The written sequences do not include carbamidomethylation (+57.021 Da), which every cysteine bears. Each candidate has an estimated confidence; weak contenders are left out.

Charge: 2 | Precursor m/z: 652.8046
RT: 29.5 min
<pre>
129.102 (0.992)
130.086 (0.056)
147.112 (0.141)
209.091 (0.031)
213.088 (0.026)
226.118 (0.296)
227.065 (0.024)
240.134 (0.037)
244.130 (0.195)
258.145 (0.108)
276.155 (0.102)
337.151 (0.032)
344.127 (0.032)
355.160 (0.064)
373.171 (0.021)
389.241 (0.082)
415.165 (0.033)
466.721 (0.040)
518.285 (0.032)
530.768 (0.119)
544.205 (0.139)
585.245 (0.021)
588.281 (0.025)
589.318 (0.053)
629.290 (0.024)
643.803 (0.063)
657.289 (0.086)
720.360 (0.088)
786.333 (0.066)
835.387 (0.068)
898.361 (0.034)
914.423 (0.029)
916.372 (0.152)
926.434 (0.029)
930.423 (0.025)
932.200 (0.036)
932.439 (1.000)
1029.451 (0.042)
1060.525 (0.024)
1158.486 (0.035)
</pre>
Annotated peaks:
m/z 129.102: y1-H2O
m/z 130.086: y1-NH3
m/z 147.112: y1
m/z 213.088: int PD
m/z 227.065: b2-H2O
m/z 244.130: int DK
m/z 258.145: y2-H2O
m/z 276.155: y2
m/z 344.127: int PDM
m/z 355.160: b3-H2O
m/z 373.171: b3
m/z 389.241: y3
m/z 415.165: int PDMA
m/z 466.721: y8(2+)
m/z 518.285: y4
m/z 530.768: y9(2+)
m/z 544.205: int PDMAE
m/z 585.245: b5
m/z 588.281: y10(2+)
m/z 589.318: y5
m/z 643.803: prec-H2O(2+)
m/z 657.289: int PDMAEI
m/z 720.360: y6
m/z 835.387: y7
m/z 898.361: b8-H2O
m/z 914.423: y8-H2O
m/z 916.372: b8
m/z 932.439: y8
m/z 1029.451: b9
m/z 1060.525: y9
m/z 1158.486: b10
Interpretation: [+42.0106]-SDKPDMAEIEK, 99%
Precursor error: -1.5 ppm
Explained intensity: 87%
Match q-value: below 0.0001
Precursor neutral mass: 1303.595 Da

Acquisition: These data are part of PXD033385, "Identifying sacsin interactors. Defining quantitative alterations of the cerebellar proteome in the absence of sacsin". The study's record names Homo sapiens and Mus musculus. Sample conditions: strain: C57BL/6; material: cerebellum; genotype: wild type; extract: whole tissue lysate (8 M urea); method: Orbitrap Exploris 480. The digestion used trypsin. Fragmentation mode: HCD.